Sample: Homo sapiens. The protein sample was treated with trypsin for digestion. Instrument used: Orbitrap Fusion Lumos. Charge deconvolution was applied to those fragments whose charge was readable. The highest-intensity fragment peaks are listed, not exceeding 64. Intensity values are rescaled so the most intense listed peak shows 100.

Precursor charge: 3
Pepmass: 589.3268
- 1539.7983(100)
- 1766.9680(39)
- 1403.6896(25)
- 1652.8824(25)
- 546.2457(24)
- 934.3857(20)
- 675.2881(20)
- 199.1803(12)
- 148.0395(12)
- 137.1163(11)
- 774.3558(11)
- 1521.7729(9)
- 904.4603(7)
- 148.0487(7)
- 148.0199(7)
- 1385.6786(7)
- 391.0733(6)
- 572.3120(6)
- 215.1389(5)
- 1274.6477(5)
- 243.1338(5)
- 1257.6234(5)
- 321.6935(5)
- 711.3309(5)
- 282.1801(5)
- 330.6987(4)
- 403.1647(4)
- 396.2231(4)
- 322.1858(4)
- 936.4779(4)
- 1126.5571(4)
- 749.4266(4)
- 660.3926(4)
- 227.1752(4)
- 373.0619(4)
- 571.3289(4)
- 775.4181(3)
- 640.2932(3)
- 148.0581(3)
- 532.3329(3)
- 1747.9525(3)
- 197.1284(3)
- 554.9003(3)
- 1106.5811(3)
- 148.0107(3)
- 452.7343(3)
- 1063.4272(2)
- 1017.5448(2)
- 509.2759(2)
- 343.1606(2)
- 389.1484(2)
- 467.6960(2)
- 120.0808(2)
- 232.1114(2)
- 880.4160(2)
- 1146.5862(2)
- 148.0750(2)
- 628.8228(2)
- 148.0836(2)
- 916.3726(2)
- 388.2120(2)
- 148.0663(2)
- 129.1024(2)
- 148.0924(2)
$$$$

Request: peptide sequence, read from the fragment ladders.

Precursor at m/z 589.3268 and 3+, hence neutral mass 1764.959 Da.

The y series goes from the C-terminus, and its starting value is water plus a proton (19.018):
y(n) 282.1801: +263.1623 = an unassigned stretch
y(n) 396.2231: +114.0430 = N
y(n) 532.3329: +136.1098 = K(+8.01)
y(n) 660.3926: +128.0597 = Q
y(n) 775.4181: +115.0255 = D
y(n) 904.4603: +129.0422 = E
y(n) 1017.5448: +113.0845 = L/I
y(n) 1146.5862: +129.0414 = E
y(n) 1274.6477: +128.0615 = Q
y(n) 1403.6896: +129.0419 = E
y(n) 1539.7983: +136.1087 = K(+8.01)
y(n) 1652.8824: +113.0841 = L/I
Remainder from the last y ion to MH+: 113.08 = L/I

With a proton (1.007) as the starting point, the b ladder from the N-terminus reads:
b2 227.1752: +226.1679 = a gap consistent with L/I + L/I
b(n) 749.4266: +522.2514 = an unassigned stretch
b(n) 1106.5811: +357.1545 = an unassigned stretch

These singly charged ions give only part of the sequence: LLK(+8)EQELEDQK(+8)N[263.1623 Da]. Leu and Ile weigh the same, so both are written L.

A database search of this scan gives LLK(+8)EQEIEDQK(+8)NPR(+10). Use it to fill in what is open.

- PR(+10): calculated 263.162, observed 263.1623
Whole peptide: calculated 1764.958 Da, measured 1764.959.

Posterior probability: 99%
Fragment annotation: 282.1801 [y2 +PR(+10)] | 396.2231 [y3 +N] | 532.3329 [y4 +K(+8)] | 660.3926 [y5 +Q] | 330.6987 [y5 2+] | 775.4181 [y6 +D] | 388.2120 [y6 2+] | 904.4603 [y7 +E] | 452.7343 [y7 2+] | 1017.5448 [y8 +I] | 509.2759 [y8 2+] | 1146.5862 [y9 +E] | 1274.6477 [y10 +Q] | 1403.6896 [y11 +E] | 1539.7983 [y12 +K(+8)] | 1652.8824 [y13 +L] | 227.1752 [b2 +LL] | 749.4266 [b6] | 1106.5811 [b9 +IED] | 322.1858 [y5-NH3 2+] | 1257.6234 [y10-NH3] | 628.8228 [y10-H2O 2+] | 1385.6786 [y11-H2O] | 199.1803 [a2] | 215.1389 [internal EI-CO] | 243.1338 [internal EI]